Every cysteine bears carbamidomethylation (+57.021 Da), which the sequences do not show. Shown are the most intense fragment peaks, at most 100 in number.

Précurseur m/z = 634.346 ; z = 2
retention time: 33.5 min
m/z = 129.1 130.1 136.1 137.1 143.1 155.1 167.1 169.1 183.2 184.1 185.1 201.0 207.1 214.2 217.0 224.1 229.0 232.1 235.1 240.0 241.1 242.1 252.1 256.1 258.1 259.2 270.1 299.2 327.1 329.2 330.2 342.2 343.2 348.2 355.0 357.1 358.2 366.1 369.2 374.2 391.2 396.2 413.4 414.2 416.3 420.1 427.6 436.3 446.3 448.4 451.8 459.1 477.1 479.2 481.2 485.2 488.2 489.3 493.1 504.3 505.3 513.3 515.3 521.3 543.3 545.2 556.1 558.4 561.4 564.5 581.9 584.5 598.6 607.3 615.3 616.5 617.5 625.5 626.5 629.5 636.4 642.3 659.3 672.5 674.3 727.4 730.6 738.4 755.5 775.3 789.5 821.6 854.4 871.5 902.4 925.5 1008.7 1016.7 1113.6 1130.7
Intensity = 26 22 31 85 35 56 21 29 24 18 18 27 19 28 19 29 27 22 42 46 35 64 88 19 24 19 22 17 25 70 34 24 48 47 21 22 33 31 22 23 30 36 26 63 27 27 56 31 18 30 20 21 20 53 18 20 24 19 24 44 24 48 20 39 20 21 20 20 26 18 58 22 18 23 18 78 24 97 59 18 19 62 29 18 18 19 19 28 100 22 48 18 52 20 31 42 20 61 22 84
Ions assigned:
* 155.1 = y1 +K[Label:13C(6)15N(2)]
* 242.1 = y2 +S
* 343.2 = y3 +T
* 414.2 = y4 +A
* 513.3 = y5 +V
* 789.5 = y7 +YL
* 902.4 = y8 +L
* 451.8 = y8(2+)
* 1016.7 = y9 +N
* 1130.7 = y10 +N
* 252.1 = b2 +HN
* 366.1 = b3 +N
* 479.2 = b4 +L
* 642.3 = b5 +Y
* 755.5 = b6 +L
* 854.4 = b7 +V
* 925.5 = b8 +A
* 1113.6 = b10 +TS
* 137.1 = y1-18
* 235.1 = b2-17
* 348.2 = b3-18
* 224.1 = a2
* 625.5 = prec-18(2+)
* 136.1 = immonium Y
Possible sequences: {"HNNLYLVATSK[Label:13C(6)15N(2)]": "99%"}
Modifications: a heavy SILAC label on K11; Chemical formula: C50[13C]6H90N14[15N]2O17; Matched intensity: 39%; Protein's organism: Homo sapiens

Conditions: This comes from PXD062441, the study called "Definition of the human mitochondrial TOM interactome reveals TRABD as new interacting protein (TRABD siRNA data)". The sample was taken from Homo sapiens. The sample: strain: HEK293 Flp-In T-REx; material: whole cell lysate; medium: SILAC DMEM high glucose with 10% dialyzed FBS; time: 72 h after siRNA transfection; silac mix: TRABD siRNA versus non-targeting siRNA. The protease here was trypsin. Tandem mass spectra were obtained on Orbitrap Ascend by means of HCD fragmentation. The fragment scans are low resolution (about ±0.5 m/z).